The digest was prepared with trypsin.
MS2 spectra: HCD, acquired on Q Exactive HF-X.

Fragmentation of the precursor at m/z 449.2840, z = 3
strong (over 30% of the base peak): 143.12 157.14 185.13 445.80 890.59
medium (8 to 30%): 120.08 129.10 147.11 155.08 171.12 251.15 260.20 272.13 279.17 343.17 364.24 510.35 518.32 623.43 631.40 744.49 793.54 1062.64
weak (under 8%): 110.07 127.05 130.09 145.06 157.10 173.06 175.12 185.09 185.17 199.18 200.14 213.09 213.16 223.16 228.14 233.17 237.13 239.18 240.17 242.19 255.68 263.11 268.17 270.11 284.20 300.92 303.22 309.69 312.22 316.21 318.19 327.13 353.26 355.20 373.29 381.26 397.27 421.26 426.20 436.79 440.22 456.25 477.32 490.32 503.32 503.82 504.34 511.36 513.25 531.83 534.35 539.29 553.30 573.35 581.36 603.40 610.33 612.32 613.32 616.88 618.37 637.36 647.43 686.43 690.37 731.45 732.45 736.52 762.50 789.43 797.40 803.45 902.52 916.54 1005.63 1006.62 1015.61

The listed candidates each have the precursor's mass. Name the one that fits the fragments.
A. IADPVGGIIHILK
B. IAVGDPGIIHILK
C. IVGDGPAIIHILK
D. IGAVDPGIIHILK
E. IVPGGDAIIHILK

Pick B, IAVGDPGIIHILK. Match counts for b and y ions: 15 for A, 21 for B, 12 for C, 17 for D and 12 for E.

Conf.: 0.99
Annotated peaks: 147.11 y1 | 260.20 y2 | 373.29 y3 | 510.35 y4 | 255.68 y4^2+ | 623.43 y5 | 312.22 y5^2+ | 736.52 y6 | 793.54 y7 | 397.27 y7^2+ | 890.59 y8 | 445.80 y8^2+ | 1005.63 y9 | 503.32 y9^2+ | 1062.64 y10 | 531.83 y10^2+ | 581.36 y11^2+ | 616.88 y12^2+ | 185.13 b2 | 284.20 b3 | 456.25 b5 | 553.30 b6 | 610.33 b7 | 129.10 y1-H2O | 130.09 y1-NH3 | 242.19 y2-H2O | 157.14 a2 | 143.12 AV-CO internal | 145.06 GD-CO internal | 155.08 PG internal | 157.10 VG internal | 171.12 AV internal | 173.06 GD internal | 185.09 DP-CO internal | 213.09 DP internal | 223.16 IH-CO internal | 228.14 AVG internal | 251.15 IH internal | 268.17 PGI internal | 270.11 GDP internal | 272.13 VGD internal | 327.13 GDPG internal | 343.17 AVGD internal | 364.24 IIH internal | 381.26 PGII internal | 421.26 GIIH internal | 477.32 IIHI internal | 518.32 PGIIH internal | 631.40 PGIIHI internal | 110.07 immonium H